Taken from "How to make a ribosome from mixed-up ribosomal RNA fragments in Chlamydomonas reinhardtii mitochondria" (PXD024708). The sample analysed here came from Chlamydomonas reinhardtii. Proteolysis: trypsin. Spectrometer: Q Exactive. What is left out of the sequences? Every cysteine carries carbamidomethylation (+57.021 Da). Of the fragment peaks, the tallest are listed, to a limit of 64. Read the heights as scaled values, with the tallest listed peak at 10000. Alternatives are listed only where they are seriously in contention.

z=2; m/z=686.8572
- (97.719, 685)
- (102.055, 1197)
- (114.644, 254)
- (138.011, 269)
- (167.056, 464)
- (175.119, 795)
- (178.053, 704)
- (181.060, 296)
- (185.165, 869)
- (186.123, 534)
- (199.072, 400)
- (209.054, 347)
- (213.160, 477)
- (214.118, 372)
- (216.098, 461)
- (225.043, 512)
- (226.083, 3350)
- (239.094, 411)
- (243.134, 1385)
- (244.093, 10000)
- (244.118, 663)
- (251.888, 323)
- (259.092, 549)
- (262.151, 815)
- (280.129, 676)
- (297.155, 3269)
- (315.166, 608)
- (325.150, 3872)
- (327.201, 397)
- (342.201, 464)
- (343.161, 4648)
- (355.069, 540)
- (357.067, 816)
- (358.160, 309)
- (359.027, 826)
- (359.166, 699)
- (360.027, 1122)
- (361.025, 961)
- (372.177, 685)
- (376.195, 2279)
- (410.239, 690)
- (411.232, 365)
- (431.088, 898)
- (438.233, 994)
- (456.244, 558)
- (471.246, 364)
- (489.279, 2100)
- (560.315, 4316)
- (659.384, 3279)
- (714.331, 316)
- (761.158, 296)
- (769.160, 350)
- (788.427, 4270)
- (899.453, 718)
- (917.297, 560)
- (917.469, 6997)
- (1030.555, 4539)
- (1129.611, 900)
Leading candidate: ENVLEEVAINSR
Reliability: 99%
Competing matches: -
Molecular formula: C57H97N17O22
Calculated monoisotopic mass: 1371.6994 Da
Intensity explained: 78%
Cleavages seen: 10 of 11
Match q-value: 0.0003
Observed mass: 1371.700 Da
Fragment matches:
a1 102.055
y1 175.119
VL-CO internal 185.165
NV-CO internal 186.123
VL internal 213.160
NV internal 214.118
a2 216.098
b2-H2O 226.083
LE internal 243.134
b2 244.093
EE internal 259.092
y2 262.151
a3 315.166
b3-H2O 325.150
NVL internal 327.201
VLE internal 342.201
b3 343.161
EEV internal 358.160
y3-NH3 359.166
LEE internal 372.177
y3 376.195
b4-H2O 438.233
b4 456.244
VLEE internal 471.246
y4 489.279
y5 560.315
y6 659.384
b6 714.331
y7 788.427
y8-H2O 899.453
y8 917.469
y9 1030.555